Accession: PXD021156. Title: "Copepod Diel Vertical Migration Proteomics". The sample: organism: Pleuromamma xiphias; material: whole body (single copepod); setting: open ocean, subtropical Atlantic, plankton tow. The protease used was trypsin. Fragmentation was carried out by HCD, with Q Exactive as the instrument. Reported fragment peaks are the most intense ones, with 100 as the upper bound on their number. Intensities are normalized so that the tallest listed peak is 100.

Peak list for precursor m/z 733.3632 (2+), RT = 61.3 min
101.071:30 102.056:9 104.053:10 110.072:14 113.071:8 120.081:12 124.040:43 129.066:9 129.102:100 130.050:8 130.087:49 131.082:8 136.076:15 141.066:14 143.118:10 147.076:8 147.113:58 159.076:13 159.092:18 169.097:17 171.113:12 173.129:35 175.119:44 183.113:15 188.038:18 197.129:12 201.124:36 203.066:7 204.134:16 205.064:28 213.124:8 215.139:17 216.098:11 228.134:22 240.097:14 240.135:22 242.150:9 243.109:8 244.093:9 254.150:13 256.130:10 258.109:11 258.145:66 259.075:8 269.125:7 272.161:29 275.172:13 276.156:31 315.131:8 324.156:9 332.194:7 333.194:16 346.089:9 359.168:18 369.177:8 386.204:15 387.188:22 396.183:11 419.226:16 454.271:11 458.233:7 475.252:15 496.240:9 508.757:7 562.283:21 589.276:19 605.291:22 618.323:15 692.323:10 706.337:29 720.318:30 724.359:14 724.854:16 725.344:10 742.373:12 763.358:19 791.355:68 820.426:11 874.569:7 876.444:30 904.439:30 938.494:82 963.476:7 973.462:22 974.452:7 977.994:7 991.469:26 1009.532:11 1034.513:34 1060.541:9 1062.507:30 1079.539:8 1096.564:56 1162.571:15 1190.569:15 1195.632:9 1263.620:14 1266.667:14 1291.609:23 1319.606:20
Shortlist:
1) (+27.99)-TKEAFDTIQEQK	50%
2) T(+27.99)KEAFDTIQEQK	40%
Same sequence; the site is what is uncertain.
Observed mass: 1464.712 Da
Matched peaks, taking the likeliest candidate: 101.071 imm Q; 102.056 a1; 120.081 imm F; 129.102 y1-H2O; 130.050 b1; 130.087 y1-NH3; 147.113 y1; 240.135 b2-H2O; 258.145 b2; 275.172 y2; 369.177 b3-H2O; 386.204 y3-H2O; 387.188 b3; 496.240 y8-NH3 2+; 605.291 b5; 692.323 a6; 720.318 b6; 724.359 prec-H2O 2+; 724.854 prec-NH3 2+; 991.469 y8-NH3; 1034.513 a9; 1062.507 b9; 1079.539 y9; 1190.569 y10-H2O; 1291.609 a11; 1319.606 b11